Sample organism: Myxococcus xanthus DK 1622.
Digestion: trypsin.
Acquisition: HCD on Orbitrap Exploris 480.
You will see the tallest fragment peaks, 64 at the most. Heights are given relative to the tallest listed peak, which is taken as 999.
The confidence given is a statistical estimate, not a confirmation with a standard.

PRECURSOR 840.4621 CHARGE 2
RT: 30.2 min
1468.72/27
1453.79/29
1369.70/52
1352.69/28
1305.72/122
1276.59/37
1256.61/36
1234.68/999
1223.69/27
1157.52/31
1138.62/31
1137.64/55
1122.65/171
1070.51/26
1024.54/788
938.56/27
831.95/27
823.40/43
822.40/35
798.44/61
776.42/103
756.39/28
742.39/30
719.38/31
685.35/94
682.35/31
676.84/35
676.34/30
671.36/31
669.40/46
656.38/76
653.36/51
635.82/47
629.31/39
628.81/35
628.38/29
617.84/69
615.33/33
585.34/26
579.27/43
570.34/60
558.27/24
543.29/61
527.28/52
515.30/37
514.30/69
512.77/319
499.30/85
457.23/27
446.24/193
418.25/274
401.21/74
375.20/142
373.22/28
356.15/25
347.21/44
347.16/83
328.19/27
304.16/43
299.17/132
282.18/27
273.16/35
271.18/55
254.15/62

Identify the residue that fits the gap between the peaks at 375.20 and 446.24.
With a residue mass of 71.04, alanine (A) matches the gap of 71.04.

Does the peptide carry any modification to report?
Modifications to report: none.

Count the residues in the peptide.
It contains 16 residues.

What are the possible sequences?
AGVFAPIPEEVAPQVR
How sure: confident
Could also be: n/a

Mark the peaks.
499.30 = y4 | 570.34 = y5 | 669.40 = y6 | 798.44 = y7 | 1024.54 = y9 | 512.77 = y9 2+ | 1137.64 = y10 | 1234.68 = y11 | 617.84 = y11 2+ | 1305.72 = y12 | 653.36 = y12 2+ | 375.20 = b4 | 446.24 = b5 | 543.29 = b6 | 656.38 = b7 | 347.21 = a4 | 418.25 = a5 | 515.30 = a6 | 831.95 = p-NH3 2+ | 282.18 = int(API) | 304.16 = int(GVF) | 356.15 = int(PEE)